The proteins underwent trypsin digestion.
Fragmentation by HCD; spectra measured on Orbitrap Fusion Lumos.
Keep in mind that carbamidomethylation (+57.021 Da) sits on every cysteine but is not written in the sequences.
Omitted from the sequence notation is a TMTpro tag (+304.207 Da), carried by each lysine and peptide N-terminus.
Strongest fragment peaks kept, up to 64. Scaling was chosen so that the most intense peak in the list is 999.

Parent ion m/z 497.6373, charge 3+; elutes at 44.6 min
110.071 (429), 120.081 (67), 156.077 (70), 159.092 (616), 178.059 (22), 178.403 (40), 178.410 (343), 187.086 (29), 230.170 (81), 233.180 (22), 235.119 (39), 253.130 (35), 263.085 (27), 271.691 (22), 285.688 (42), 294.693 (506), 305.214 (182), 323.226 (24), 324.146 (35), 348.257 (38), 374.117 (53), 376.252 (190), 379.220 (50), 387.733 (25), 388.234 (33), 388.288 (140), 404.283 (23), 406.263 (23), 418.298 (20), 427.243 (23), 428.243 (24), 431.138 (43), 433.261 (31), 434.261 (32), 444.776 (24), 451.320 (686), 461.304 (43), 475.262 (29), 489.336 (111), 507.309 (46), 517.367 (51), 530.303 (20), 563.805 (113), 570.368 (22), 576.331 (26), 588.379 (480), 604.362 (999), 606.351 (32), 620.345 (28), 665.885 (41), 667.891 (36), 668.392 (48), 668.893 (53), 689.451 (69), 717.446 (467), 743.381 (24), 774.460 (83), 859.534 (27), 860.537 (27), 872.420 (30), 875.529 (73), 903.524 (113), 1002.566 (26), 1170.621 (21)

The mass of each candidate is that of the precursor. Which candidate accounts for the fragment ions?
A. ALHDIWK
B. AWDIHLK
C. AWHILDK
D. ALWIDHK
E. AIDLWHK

E, i.e. AIDLWHK. b and y ions with a match: 5 for A, 2 for B, 2 for C, 7 for D and 11 for E.

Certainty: firm
Explained peaks: imm H = 110.071; imm W = 159.092; y2 2+ = 294.693; cleaved tag = 305.214; int. WH = 324.146; a1 = 348.257; b1 = 376.252; y3-NH3 2+ = 379.220; y3 2+ = 387.733; y1 = 451.320; b2 = 489.336; y2-H2O = 570.368; y2 = 588.379; b3 = 604.362; a4 = 689.451; b4 = 717.446; y3 = 774.460; a5 = 875.529; b5 = 903.524; y5 = 1002.566